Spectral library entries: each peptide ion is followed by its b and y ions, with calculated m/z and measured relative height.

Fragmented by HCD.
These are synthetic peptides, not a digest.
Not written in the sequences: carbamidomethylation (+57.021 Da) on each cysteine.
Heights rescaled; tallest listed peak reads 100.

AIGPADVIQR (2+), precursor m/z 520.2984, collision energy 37
175.12	19	y1
185.13	23	b2
242.15	7	b3
303.18	12	y2
399.73	35	y7++
416.26	32	y3
428.24	5	y8++
515.33	55	y4
630.36	60	y5
701.39	65	y6
798.45	23	y7
855.47	100	y8

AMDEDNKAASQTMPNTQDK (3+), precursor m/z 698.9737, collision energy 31
147.11	10	y1
203.08	14	b2
262.14	5	y2
318.11	11	b3
351.67	12	y6++
491.25	7	y4
517.22	3	b10++
605.29	5	y5
631.77	5	b12++
646.30	4	y12++
702.34	100	y6
767.37	5	y14++
824.88	4	y15++
833.38	12	y7
875.36	8	b8
934.43	18	y8
946.39	8	b9
946.92	14	y17++
1033.43	5	b10
1149.52	7	y10
1161.48	4	b11
1220.56	7	y11
1291.59	5	y12

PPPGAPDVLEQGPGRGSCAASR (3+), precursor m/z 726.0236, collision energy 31
175.12	2	y1
195.11	16	b2
420.22	5	b5
602.29	11	y12++
666.81	5	y13++
708.31	2	y7
723.35	5	y14++
772.88	18	y15++
830.40	5	y16++
878.92	45	y17++
914.44	5	y18++
942.95	18	y19++
991.48	100	y20++
1040.01	14	y21++

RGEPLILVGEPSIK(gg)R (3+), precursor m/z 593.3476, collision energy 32
175.12	8	y1
277.16	3	b5++
333.70	6	b6++
343.17	4	b3
357.72	37	y5++
390.24	10	b7++
417.26	5	y2
439.78	4	b8++
440.23	3	b4
530.34	4	y3
553.31	34	b5
617.37	15	y4
666.39	80	b6
714.43	100	y5
779.48	62	b7
843.47	9	y6
878.55	6	b8
900.49	58	y7
935.57	14	b9
999.56	18	y8
1064.61	14	b10
1112.64	6	y9

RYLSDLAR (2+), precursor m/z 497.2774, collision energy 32
175.12	56	y1
246.16	3	y2
320.17	3	b2
359.24	90	y3
433.26	3	b3
474.27	3	y4
520.29	3	b4
561.30	9	y5
635.31	100	b5
674.38	16	y6
748.40	25	b6
819.44	26	b7
837.45	33	y7

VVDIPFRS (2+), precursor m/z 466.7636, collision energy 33
199.14	23	b2
253.64	3	y4++
262.15	2	y2
310.18	1	y5++
314.17	40	b3
409.22	3	y3
506.27	93	y4
619.36	61	y5
734.38	100	y6
833.45	15	y7

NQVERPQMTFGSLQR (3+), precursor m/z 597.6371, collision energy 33
175.12	14	y1
243.11	20	b2
303.18	2	y2
342.18	3	b3
416.26	2	y3
503.29	4	y4
560.32	30	y5
582.80	2	y10++
627.32	1	b5
660.85	12	y11++
707.38	26	y6
725.37	56	y12++
774.90	100	y13++
808.43	14	y7
838.93	4	y14++
852.43	3	b7
939.47	5	y8
1067.53	2	y9
1164.58	7	y10

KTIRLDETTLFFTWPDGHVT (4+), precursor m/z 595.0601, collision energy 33
110.07	6	immonium H
120.07	13	y1
219.13	3	y2
313.15	48	y6++
356.19	5	y3
364.23	1	b6++
406.19	6	y7++
413.21	12	y4
428.75	1	b7++
499.34	1	b4
522.96	4	b13+++
528.24	9	y5
529.80	23	b9++
586.34	55	b10++
625.29	100	y6
659.87	41	b11++
727.45	3	b6
733.41	11	b12++
783.93	8	b13++
811.37	12	y7
856.49	3	b7
912.42	3	y8
957.54	2	b8
1058.58	4	b9
1171.67	8	b10
1318.74	2	b11

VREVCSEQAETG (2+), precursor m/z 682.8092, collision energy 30
177.09	100	y2
256.18	7	b2
306.13	8	y3
377.17	3	y4
385.22	6	b3
430.70	25	b7++
484.29	33	b4
494.73	50	b8++
530.25	47	b9++
594.77	12	b10++
644.32	36	b5
645.29	23	b11++
731.35	26	b6
860.39	72	b7
988.45	84	b8
1059.49	79	b9
1188.53	89	b10

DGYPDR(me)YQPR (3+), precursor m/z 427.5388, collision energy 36
173.06	4	b2
175.12	8	y1
272.17	11	y2
282.15	3	y4++
367.21	36	y5++
400.23	5	y3
424.72	19	y6++
473.25	100	y7++
554.78	7	y8++
563.29	19	y4
583.29	5	y9++

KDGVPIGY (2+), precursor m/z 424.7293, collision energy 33
182.08	100	y1
239.10	60	y2
244.13	26	b2
249.14	2	b5++
301.15	7	b3
352.19	2	y3
400.22	44	b4
449.24	7	y4
497.27	24	b5
610.36	16	b6
667.38	9	b7

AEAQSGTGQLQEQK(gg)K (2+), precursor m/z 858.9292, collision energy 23
147.11	7	y1
201.09	12	b2
272.12	7	b3
389.25	14	y2
400.18	16	b4
487.21	17	b5
517.31	15	y3
544.24	6	b6
645.28	14	b7
646.35	24	y4
659.34	12	y11++
702.31	5	b8
723.37	32	y12++
758.89	100	y13++
774.41	23	y5
785.88	19	b14++
823.41	7	y14++
830.36	14	b9
887.49	26	y6
943.45	17	b10
1015.55	9	y7
1071.51	13	b11
1072.57	38	y8
1173.62	15	y9
1200.55	9	b12
1230.64	36	y10
1317.68	44	y11
1328.61	7	b13
1516.77	2	y13
1570.75	4	b14